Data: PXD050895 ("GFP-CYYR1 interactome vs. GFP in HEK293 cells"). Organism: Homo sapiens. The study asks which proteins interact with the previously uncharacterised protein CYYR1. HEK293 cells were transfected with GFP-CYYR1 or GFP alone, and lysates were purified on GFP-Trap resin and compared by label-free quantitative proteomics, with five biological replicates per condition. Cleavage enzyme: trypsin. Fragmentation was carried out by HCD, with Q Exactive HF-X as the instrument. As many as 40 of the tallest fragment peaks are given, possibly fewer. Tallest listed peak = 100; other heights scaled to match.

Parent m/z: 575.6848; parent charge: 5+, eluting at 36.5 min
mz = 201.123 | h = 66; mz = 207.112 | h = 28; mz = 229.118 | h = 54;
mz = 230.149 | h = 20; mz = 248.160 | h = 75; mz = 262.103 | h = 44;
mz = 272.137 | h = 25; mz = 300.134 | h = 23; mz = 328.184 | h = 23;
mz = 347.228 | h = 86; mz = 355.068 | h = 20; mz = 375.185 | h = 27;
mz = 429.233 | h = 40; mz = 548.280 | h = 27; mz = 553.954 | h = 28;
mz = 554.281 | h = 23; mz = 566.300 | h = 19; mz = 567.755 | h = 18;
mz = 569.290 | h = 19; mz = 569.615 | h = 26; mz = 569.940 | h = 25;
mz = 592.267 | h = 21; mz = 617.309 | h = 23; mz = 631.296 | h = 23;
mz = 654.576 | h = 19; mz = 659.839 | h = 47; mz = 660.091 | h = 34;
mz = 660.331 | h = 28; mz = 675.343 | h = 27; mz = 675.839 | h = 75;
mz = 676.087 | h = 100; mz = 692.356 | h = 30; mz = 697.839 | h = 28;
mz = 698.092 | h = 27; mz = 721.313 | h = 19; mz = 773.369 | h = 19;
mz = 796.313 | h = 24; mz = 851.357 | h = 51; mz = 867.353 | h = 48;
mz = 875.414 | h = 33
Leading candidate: SSSFNTGRIEHLYKNPQAHIEGNM(+15.99)K
Estimated probability: 0.60
Precursor neutral mass: 2873.388 Da
Identified fragments:
mz = 201.123 | h = 66 | ion = ?; mz = 207.112 | h = 28 | ion = ?; mz = 229.118 | h = 54 | ion = ?;
mz = 230.149 | h = 20 | ion = y2-CH4SO; mz = 248.160 | h = 75 | ion = ?; mz = 262.103 | h = 44 | ion = b3;
mz = 272.137 | h = 25 | ion = ?; mz = 300.134 | h = 23 | ion = ?; mz = 328.184 | h = 23 | ion = ?;
mz = 347.228 | h = 86 | ion = ?; mz = 355.068 | h = 20 | ion = ?; mz = 375.185 | h = 27 | ion = ?;
mz = 429.233 | h = 40 | ion = ?; mz = 548.280 | h = 27 | ion = ?; mz = 553.954 | h = 28 | ion = ?;
mz = 554.281 | h = 23 | ion = ?; mz = 566.300 | h = 19 | ion = ?; mz = 567.755 | h = 18 | ion = ?;
mz = 569.290 | h = 19 | ion = ?; mz = 569.615 | h = 26 | ion = ?; mz = 569.940 | h = 25 | ion = ?;
mz = 592.267 | h = 21 | ion = ?; mz = 617.309 | h = 23 | ion = ?; mz = 631.296 | h = 23 | ion = ?;
mz = 654.576 | h = 19 | ion = ?; mz = 659.839 | h = 47 | ion = ?; mz = 660.091 | h = 34 | ion = ?;
mz = 660.331 | h = 28 | ion = ?; mz = 675.343 | h = 27 | ion = ?; mz = 675.839 | h = 75 | ion = ?;
mz = 676.087 | h = 100 | ion = ?; mz = 692.356 | h = 30 | ion = ?; mz = 697.839 | h = 28 | ion = ?;
mz = 698.092 | h = 27 | ion = ?; mz = 721.313 | h = 19 | ion = ?; mz = 773.369 | h = 19 | ion = y13++;
mz = 796.313 | h = 24 | ion = ?; mz = 851.357 | h = 51 | ion = ?; mz = 867.353 | h = 48 | ion = ?;
mz = 875.414 | h = 33 | ion = ?